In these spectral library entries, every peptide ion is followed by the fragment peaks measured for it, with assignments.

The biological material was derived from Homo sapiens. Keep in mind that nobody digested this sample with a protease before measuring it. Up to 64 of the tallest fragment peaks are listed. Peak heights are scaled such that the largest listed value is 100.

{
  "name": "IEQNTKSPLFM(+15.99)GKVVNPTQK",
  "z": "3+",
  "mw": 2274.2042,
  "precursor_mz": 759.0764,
  "mz": [215.139,473.270,434.213,299.061,433.210,258.144,243.134,432.209,785.457,587.316,186.123,275.171,359.029,970.564,240.097,686.383,240.134,159.076,257.161,212.102,183.149,318.148,327.166,201.123,239.094,171.112,173.128,243.108,317.145,801.411,258.109,230.149,167.055,226.118,181.097,360.028,231.096,225.043,542.253,455.262,187.071,173.092,737.908,211.143,651.356,309.157,171.076,239.150,416.036,157.097,199.071,199.107,181.061,1002.536,1200.651,159.091,376.218,845.462,237.135,1066.538,185.164,568.278,327.130,541.259],
  "intensity": [100,97,87,80,76,68,67,58,49,48,45,43,42,42,42,40,36,35,35,31,31,31,30,30,30,29,28,27,26,25,25,25,22,22,22,22,21,21,20,20,20,20,20,19,19,18,18,18,18,18,18,17,17,17,17,17,17,17,16,16,16,16,16,16],
  "ann": ["a2","y4","","","","y2-NH3","b2","","y7","y5","","y2","","y9","","y6","","","y2-H2O","","","","internal PTQ","","","","","","","b7","","","","","","","","","","y4-H2O","","","y13(2+)","","","internal PTQ-H2O","","","","","","","","","","","y3","y15(2+)","","","","b5-H2O","",""]
}
Assignment confidence: 0.99

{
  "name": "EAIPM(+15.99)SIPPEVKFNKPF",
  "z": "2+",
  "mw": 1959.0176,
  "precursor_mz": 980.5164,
  "mz": [1202.660,940.526,245.096,332.127,427.201,314.117,551.319,263.139,417.217,445.212,201.087,812.431,399.206,680.377,423.224,181.097,1185.637,698.388,268.129,518.310,173.092,324.155,923.507,153.102,601.834,780.444,843.477,226.119,183.077,645.293,353.218,138.055,395.230,250.119,243.146,326.171,363.203,627.283,1105.596,376.154,227.103,1037.587,155.082,304.134,391.236,617.384,358.143,390.214,262.120,715.395,1582.868,1184.660,879.511,217.100,348.159,1320.741,212.103,136.075,795.401,201.124,335.208,240.134,204.087,199.108],
  "intensity": [100,100,76,66,58,52,42,41,39,33,29,24,22,18,17,16,15,15,14,14,12,11,10,10,9,9,9,9,8,8,8,8,8,7,7,7,7,7,6,6,6,6,6,6,5,5,5,5,5,5,5,5,5,5,5,5,5,5,4,4,4,4,4,4],
  "ann": ["y10","","","internal PM(+15.99)S","","internal PM(+15.99)S-H2O","internal PPEVK","y2","","internal IPM(+15.99)S","b2","","","","internal PPEV","","y10-NH3","internal PPEVKF","","internal KFNK","a2","internal PPE","","","y10(2+)","y6","","","b2-H2O","b6","","","internal SIPP","","","internal PEV","","b6-H2O","","","","","","","y3","","","internal KFN","","","y14-CH4SO","y10-H2O","y7","","internal M(+15.99)SI","","","","","","","","",""]
}
Assignment confidence: 0.99

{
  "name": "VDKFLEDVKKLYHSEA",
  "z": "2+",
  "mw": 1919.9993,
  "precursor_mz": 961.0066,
  "mz": [309.278,490.265,443.188,244.129,226.118,301.129,847.424,472.254,225.098,343.197,425.177,1431.734,1318.659,1074.588,606.248,603.349,325.188,975.530,261.159,670.411,283.262,1189.632,732.395,769.475,217.081,414.214,719.337,358.162,233.165,884.501,1013.539,391.199,1190.620,1100.575,462.272,231.149,533.345,829.430,136.075,789.913,306.125,695.408,1126.624,588.244,324.130,215.103,354.141,1578.821,1479.826,1273.691,845.456,1478.821,952.501,276.170,542.309,808.948,1315.763,341.237,419.194,1213.667,257.196,854.964,876.486,1300.638],
  "intensity": [100,54,34,30,27,27,24,23,19,17,17,16,16,14,13,13,12,12,12,11,11,10,10,10,10,10,9,9,9,9,8,8,8,8,8,8,7,7,7,7,7,7,7,7,7,6,6,6,6,6,6,6,6,6,6,6,6,6,6,5,5,5,5,5],
  "ann": ["","b4","y4","internal DK","","internal YH","b7","b4-H2O","internal HS","b3","y4-H2O","y12","y11","b9","y5","b5","b3-H2O","y8","internal FL","","","y10","b6","","internal SE","internal LYH","y6","internal LED","internal FL-CO","","","internal DKF","","","a4","","internal KKLY","y7-H2O","imm. Y","y13(2+)","y3","","","y5-H2O","","b2","internal HSE","y13","b12 M+1","","y14-NH3(2+)","b12","precursor-NH3(2+)","internal KF","internal KLYH","","b11","","","","internal KK","","","y11-H2O"]
}
Assignment confidence: 0.99